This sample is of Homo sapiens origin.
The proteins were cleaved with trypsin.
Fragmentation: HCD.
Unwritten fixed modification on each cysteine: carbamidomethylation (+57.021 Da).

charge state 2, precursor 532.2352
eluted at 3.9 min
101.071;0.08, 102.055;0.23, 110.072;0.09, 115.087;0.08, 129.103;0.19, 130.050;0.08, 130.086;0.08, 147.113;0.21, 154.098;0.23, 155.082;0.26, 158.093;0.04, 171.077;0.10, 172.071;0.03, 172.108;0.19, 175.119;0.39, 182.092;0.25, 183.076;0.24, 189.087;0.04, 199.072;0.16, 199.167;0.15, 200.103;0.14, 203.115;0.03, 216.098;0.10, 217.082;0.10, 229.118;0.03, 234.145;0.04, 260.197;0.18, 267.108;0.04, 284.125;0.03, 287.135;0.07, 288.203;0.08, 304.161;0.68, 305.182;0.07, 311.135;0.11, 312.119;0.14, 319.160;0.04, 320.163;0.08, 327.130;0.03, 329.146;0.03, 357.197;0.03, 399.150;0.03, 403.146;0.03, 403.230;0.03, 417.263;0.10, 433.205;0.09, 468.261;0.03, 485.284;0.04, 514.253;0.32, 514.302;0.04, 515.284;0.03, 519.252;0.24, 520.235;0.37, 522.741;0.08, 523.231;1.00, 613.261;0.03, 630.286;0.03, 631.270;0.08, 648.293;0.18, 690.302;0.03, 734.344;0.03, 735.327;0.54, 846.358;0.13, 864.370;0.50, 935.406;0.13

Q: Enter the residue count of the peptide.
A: 9 residues in total.

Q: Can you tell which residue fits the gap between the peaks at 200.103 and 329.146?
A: The interval measures 129.043 and matches glutamate (E), residue mass 129.043.

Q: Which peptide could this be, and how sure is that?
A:
#1 QAESQSQ[Deamidated]ER (98%)

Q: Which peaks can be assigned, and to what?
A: 175.119 y1, 304.161 y2, 433.205 y3, 520.235 y4, 648.293 y5, 735.327 y6, 864.370 y7, 935.406 y8, 200.103 b2, 329.146 b3, 631.270 b6, 158.093 y1-NH3, 287.135 y2-NH3, 630.286 y5-H2O, 846.358 y7-H2O, 182.092 b2-H2O, 183.076 b2-NH3, 311.135 b3-H2O, 312.119 b3-NH3, 399.150 b4-NH3, 613.261 b6-H2O, 101.071 a1, 172.108 a2, 523.231 precursor-H2O++, 189.087 internal ES-CO, 199.072 internal ES-H2O, 216.098 internal SQ, 217.082 internal ES, 102.055 immonium E

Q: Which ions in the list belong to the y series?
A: y1, y2, y3, y4, y5, y6, y7 and y8.

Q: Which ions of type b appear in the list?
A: b2, b3 and b6.

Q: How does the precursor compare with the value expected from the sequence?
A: m/z calculated: 532.2362. Resulting error: -1.8 ppm.

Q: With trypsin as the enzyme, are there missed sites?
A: No missed cleavages.